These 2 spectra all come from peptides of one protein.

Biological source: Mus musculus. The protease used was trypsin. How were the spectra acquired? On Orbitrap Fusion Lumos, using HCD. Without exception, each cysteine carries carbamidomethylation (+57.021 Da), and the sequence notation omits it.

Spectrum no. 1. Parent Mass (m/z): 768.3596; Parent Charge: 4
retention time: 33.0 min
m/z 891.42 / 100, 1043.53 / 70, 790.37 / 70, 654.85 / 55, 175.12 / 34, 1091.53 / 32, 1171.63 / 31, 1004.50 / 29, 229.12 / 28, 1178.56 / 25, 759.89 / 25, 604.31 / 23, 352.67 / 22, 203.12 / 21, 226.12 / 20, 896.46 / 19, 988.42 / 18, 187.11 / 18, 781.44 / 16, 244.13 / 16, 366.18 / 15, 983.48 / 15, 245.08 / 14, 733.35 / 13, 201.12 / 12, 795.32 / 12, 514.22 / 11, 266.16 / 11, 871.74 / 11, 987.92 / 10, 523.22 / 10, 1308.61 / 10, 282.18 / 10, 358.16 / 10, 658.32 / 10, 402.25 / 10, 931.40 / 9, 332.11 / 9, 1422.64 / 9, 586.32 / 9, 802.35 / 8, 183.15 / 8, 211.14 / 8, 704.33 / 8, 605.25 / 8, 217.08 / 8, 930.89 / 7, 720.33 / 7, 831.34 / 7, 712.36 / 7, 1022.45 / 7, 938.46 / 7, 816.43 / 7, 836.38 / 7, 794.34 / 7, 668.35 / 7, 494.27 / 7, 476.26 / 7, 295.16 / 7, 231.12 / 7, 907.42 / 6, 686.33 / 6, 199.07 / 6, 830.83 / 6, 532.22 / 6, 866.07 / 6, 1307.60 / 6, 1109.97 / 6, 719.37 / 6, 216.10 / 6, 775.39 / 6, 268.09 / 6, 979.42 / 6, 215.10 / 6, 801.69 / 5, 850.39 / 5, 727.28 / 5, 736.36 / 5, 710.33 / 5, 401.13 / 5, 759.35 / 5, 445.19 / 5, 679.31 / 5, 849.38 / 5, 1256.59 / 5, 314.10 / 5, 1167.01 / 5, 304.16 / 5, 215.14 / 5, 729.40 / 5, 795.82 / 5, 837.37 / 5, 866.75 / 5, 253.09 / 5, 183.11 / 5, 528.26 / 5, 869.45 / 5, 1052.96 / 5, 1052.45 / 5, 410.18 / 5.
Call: DVDKPLAIDKDSLAHQDTCEN[Deamidated]DREER
Est. probability: 99%
Alternative assignments: -
Matched peaks:
mz,ion
175.12,y1+
304.16,y2+
295.16,y4++
704.33,y5+
352.67,y5++
410.18,y6++
605.25,y9++
795.32,y12++
830.83,y13++
930.89,y15++
988.42,y16++
1052.45,y17++
1109.97,y18++
801.69,y20+++
871.74,y22+++
215.10,b2+
686.33,y5-H2O+
187.11,a2+
831.34,y13++ isotope
931.40,y15++ isotope

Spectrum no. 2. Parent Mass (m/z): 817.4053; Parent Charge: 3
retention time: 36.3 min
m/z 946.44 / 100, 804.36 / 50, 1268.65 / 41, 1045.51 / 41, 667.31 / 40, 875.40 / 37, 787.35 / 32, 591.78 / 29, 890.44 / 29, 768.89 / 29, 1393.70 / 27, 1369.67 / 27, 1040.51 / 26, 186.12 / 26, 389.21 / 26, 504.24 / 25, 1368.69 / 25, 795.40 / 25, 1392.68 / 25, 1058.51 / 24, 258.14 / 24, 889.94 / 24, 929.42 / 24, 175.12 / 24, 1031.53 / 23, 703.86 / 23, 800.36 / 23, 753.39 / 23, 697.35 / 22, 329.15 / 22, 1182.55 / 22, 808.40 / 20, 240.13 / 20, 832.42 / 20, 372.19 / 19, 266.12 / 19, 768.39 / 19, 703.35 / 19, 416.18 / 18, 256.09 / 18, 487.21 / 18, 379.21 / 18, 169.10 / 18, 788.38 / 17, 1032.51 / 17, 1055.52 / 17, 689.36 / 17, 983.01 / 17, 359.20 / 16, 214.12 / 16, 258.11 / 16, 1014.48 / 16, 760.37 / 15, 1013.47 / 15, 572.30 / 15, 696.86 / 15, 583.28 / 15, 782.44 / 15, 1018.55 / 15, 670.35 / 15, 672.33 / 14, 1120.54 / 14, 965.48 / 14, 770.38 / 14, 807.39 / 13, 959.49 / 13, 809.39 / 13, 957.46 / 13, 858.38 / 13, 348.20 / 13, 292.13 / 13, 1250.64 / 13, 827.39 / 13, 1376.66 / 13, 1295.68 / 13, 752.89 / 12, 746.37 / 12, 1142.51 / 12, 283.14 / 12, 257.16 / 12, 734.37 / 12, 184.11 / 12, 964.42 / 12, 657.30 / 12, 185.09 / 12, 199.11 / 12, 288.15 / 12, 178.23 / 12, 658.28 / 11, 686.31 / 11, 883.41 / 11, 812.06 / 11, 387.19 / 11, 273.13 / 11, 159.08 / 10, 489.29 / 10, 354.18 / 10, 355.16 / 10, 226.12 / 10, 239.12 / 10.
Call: AAADSAGKN[Deamidated]GLTPLHVAAHYDNQK
Est. probability: 98%
Alternative assignments: -
Matched peaks:
mz,ion
389.21,y3+
504.24,y4+
667.31,y5+
804.36,y6+
875.40,y7+
946.44,y8+
1045.51,y9+
1182.55,y10+
591.78,y10++
1392.68,y12+
696.86,y12++
832.42,y15++
889.94,y16++
214.12,b3+
329.15,b4+
416.18,b5+
487.21,b6+
672.33,b8+
787.35,b9+
957.46,b11+
1058.51,b12+
1268.65,b14+
703.35,b15++
752.89,b16++
257.16,y2-H2O+
258.14,y2-NH3+
372.19,y3-NH3+
858.38,y7-NH3+
929.42,y8-NH3+
583.28,y10-NH3++
795.40,y14-NH3++
1040.51,b12-H2O+
1250.64,b14-H2O+
965.48,b20-NH3++
186.12,a3+
159.08,SA internal
199.11,TP internal
258.11,AAD internal
348.20,PLH internal
379.21,HVAA internal
387.19,N[Deamidated]GLT internal
703.86,b15++ isotope
753.39,b16++ isotope
890.44,y16++ isotope

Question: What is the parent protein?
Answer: Ankyrin-2 (Ank2, Q8C8R3).